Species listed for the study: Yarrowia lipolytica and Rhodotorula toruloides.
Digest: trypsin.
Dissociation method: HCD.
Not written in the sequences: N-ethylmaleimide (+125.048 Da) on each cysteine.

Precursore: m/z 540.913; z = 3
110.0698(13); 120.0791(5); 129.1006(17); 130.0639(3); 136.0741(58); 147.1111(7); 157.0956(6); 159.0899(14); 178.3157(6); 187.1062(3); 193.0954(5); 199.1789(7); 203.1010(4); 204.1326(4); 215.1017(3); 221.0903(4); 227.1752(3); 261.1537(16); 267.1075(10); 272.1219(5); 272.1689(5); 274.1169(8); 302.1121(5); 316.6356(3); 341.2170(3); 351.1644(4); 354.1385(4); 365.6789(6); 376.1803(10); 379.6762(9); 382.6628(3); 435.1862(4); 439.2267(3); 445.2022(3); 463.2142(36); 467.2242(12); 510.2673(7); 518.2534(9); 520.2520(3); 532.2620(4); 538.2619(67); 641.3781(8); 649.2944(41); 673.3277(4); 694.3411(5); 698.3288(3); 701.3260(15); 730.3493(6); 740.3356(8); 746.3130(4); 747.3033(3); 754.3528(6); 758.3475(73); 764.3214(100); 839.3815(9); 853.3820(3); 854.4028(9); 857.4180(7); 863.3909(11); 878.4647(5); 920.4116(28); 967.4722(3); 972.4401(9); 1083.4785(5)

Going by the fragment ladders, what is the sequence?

The neutral mass calculated from the precursor m/z 540.913 and charge 3+ is 1619.717 Da.

y series read C-terminus first; origin at water plus a proton (19.018):
y1 147.1111: +128.0933 = K
y2 204.1326: +57.0215 = G
y3 261.1537: +57.0211 = G
y4 376.1803: +115.0266 = D
y5 463.2142: +87.0339 = S
y6 649.2944: +186.0802 = W
y7 764.3214: +115.0270 = D
y8 863.3909: +99.0695 = V
y9 920.4116: +57.0207 = G
y10 1083.4785: +163.0669 = Y
Difference between MH+ and the last y ion: 537.25 = a gap, not read here

b series, N-terminal residue first, counted from a proton (1.007):
b2 267.1075: +266.1002 = a gap that may be E + H (this step gives no order)
b3 354.1385: +87.0310 = S
b4 467.2242: +113.0857 = L/I
b5 538.2619: +71.0377 = A
b6 701.3260: +163.0641 = Y
b7 758.3475: +57.0215 = G
b8 857.4180: +99.0705 = V
b9 972.4401: +115.0221 = D

Sequence with mass gaps: {266.1002}SLAYGVDWSDGGK. L = Leu or Ile.

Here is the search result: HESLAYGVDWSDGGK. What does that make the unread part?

HE weighs 266.102, for the gap of 266.1002.
Total: 1619.722 Da calculated, 1619.717 Da from the precursor.

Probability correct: 99%
Ions assigned: H immonium at 110.0698 | y1-18 at 129.1006 | Y immonium at 136.0741 | y1 at 147.1111 | int(GV) at 157.0956 | W immonium at 159.0899 | y2-17 at 187.1062 | int(YG-28) at 193.0954 | y2 at 204.1326 | int(VD) at 215.1017 | int(YG) at 221.0903 | y3 at 261.1537 | b2 at 267.1075 | int(GVD) at 272.1219 | int(WS) at 274.1169 | int(DW) at 302.1121 | y6-17^2 at 316.6356 | b6^2 at 351.1644 | b3 at 354.1385 | y4 at 376.1803 | b7^2 at 379.6762 | y7^2 at 382.6628 | int(YGVD) at 435.1862 | a4 at 439.2267 | y5-18 at 445.2022 | y5 at 463.2142 | b4 at 467.2242 | a5 at 510.2673 | b5-18 at 520.2520 | b5 at 538.2619 | y6 at 649.2944 | a6 at 673.3277 | b6 at 701.3260 | a7 at 730.3493 | b7-18 at 740.3356 | y7-18 at 746.3130 | y7-17 at 747.3033 | b7 at 758.3475 | y7 at 764.3214 | b8 at 857.4180 | y8 at 863.3909 | y9 at 920.4116 | b9 at 972.4401 | y10 at 1083.4785